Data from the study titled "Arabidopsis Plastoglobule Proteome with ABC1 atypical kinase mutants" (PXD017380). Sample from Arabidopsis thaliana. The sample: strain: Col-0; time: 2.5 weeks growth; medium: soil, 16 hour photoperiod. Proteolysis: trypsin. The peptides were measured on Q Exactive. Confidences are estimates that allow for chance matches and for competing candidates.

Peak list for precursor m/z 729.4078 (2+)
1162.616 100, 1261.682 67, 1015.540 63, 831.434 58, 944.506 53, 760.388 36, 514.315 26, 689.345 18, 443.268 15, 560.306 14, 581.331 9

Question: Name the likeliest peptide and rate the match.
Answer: PVVFALAAEGEAGVK (99%)

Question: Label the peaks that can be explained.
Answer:
1162.616,y12
1261.682,y13
1015.540,y11
831.434,y9
944.506,y10
760.388,y8
689.345,y7
443.268,b4
560.306,y6